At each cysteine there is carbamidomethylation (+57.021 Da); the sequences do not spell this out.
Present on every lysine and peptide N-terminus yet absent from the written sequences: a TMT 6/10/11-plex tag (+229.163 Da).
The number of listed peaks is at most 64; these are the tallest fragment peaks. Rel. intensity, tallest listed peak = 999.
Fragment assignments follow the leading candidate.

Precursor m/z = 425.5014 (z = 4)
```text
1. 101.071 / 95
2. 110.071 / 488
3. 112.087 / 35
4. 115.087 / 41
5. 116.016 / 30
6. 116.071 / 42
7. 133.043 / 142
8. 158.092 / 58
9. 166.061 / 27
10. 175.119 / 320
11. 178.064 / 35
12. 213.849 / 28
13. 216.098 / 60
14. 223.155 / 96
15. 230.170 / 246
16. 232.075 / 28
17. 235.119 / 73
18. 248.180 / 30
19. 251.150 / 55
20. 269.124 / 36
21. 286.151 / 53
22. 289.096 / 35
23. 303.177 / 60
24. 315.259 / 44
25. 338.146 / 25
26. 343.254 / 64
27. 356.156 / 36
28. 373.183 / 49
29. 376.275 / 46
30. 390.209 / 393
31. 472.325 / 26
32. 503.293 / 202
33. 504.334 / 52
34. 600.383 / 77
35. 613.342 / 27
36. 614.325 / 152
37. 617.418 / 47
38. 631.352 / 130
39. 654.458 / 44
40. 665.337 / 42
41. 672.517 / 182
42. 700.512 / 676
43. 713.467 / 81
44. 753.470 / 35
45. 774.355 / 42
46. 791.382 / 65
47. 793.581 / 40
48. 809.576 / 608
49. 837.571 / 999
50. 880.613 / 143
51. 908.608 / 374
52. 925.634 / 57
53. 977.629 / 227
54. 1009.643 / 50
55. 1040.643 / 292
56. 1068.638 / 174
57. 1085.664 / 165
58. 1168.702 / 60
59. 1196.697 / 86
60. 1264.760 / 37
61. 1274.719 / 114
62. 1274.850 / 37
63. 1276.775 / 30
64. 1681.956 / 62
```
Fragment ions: y(1) = 175.119, y(2) = 303.177, y(3) = 390.209, y(4) = 503.293, y(5) = 631.352, y(6) = 791.382, b(1) = 343.254, b(2) = 700.512, b(3) = 837.571, b(4) = 908.608, b(5) = 1068.638, b(6) = 1196.697, y(1)-NH3 = 158.092, y(2)-NH3 = 286.151, y(3)-NH3 = 373.183, y(5)-H2O = 613.342, y(5)-NH3 = 614.325, y(6)-NH3 = 774.355, a(1) = 315.259, a(2) = 672.517, a(3) = 809.576, a(4) = 880.613, a(5) = 1040.643, a(6) = 1168.702, int. SQ = 216.098, int. AC = 232.075, int. CQ = 289.096, imm(Q) = 101.071, imm(H) = 110.071, imm(R-NH3) = 112.087, imm(C(cam)) = 133.043, whole tag = 230.170
Candidate: IKHACQLSQR, probability 99%
Chemical formula: C67[13C]8H129N21[15N]2O19S
Theoretical neutral mass: 1697.9765 Da
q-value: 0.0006
From protein: Pyridoxal-dependent decarboxylase domain-containing protein 1 (PDXDC1, Q6P996)
Species: Homo sapiens
Observed mass: 1697.976 Da

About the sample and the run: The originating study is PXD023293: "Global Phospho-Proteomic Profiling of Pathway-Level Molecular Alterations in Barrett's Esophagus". Sample source (organism): Homo sapiens. Conditions of this sample: material: esophageal biopsy; multiplexed: Barrett's esophagus, paired adjacent normal and non-Barrett's control biopsies. The peptides come from proteins digested with trypsin. MS/MS acquired on Q Exactive HF-X. Peaks come from MaxQuant's processed lists, in which most multiply charged fragments are given as 1+.